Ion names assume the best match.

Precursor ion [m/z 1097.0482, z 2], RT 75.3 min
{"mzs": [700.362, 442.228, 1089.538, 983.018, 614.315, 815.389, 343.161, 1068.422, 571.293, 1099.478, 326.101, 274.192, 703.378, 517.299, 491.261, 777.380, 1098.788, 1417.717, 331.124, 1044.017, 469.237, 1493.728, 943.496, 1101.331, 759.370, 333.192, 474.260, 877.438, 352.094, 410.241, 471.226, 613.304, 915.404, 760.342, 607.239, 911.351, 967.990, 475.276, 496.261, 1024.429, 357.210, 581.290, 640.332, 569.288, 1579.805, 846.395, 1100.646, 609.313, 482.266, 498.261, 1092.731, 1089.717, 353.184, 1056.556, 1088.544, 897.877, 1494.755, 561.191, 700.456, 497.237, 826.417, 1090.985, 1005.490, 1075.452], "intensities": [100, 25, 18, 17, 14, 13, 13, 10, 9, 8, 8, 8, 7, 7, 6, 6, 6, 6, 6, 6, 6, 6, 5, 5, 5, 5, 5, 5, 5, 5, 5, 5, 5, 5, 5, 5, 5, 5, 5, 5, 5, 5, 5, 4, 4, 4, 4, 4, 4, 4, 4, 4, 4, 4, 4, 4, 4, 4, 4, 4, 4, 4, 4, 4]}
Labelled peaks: 274.192 [y2+], 343.161 [b3+], 357.210 [internal LKD], 442.228 [b4+], 474.260 [y4+], 614.315 [b6+], 700.362 [y6+], 759.370 [b7-H2O+], 760.342 [b7-NH3+], 777.380 [b7+], 815.389 [y7+], 943.496 [y8+], 1024.429 [b9+], 1056.556 [y9+], 1088.544 [p-NH3++], 1493.728 [b13+], 1579.805 [y13+]
Candidate: NDLVTAYC(cam)SLLKDPEAEVR, probability 99%
Elemental formula: C94H153N25O33S
Explained intensity: 46%
Observed mass: 2192.082 Da
Order not shown by the fragments: N1-L3, T5-A6, C8-S9, P14-E15, A16-E17, V18-R19

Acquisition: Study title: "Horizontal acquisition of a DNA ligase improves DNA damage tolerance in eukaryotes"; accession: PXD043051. Taxon: Adineta vaga. The sample: material: whole animal soluble protein extract. Proteolysis was carried out with trypsin. The mass spectrometer was timsTOF Pro.